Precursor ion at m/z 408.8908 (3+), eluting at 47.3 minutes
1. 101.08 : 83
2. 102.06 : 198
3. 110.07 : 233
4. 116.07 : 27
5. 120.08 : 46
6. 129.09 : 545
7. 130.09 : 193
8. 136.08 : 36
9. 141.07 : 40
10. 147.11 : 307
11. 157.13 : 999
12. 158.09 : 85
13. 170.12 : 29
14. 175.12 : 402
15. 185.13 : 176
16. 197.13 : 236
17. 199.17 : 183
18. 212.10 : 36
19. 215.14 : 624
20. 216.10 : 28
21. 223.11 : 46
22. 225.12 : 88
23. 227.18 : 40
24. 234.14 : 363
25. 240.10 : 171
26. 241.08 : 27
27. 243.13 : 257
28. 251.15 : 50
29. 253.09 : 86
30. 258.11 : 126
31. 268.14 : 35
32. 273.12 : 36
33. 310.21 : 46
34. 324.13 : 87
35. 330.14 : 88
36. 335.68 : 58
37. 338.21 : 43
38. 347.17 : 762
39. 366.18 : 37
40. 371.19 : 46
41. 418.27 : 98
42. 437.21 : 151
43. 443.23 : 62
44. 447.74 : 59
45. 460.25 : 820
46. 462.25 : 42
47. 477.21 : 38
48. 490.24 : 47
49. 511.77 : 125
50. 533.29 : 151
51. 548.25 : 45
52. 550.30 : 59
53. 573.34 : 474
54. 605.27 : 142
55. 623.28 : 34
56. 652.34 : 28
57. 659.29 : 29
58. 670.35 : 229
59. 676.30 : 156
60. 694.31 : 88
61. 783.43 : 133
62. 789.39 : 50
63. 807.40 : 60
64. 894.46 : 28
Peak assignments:
y2 +SK	234.14
y4 +AI	418.27
y5 +D	533.29
y6 +H	670.35
y6^2	335.68
y7 +L	783.43
b2 +AL	185.13
b7	807.40
y1-17	130.09
y6-18	652.34
y8-17^2	447.74
y9-18^2	511.77
b7-18	789.39
a2	157.13
int(HDA)	324.13
int(LHD)	366.18
int(LEQ)	371.19
int(LHDA)	437.21
imm. H	110.07
Candidate peptides: {"ALEQLHDAISK": "99%"}
Molecular formula: C53H89N15O18; Monoisotopic mass: 1223.6510 Da; Intensity explained: 32%; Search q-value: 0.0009; From protein: Superoxide dismutase (KY290_027822, A0ABQ7UG49); Position in protein: 67-77; Precursor neutral mass: 1223.651 Da

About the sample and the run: Sample origin: Solanum tuberosum. Lyophilized tuber tissue solubilized in ammonium bicarbonate/SDS, acetone precipitated, Lys-C and trypsin digested; nanoACQUITY BEH C18 nano-LC (5-35% acetonitrile, 180 min) coupled to Q Exactive, data-dependent MS/MS. Experimental condition: material: tuber tissue. The protease here was trypsin. Mass spectrometer: Q Exactive.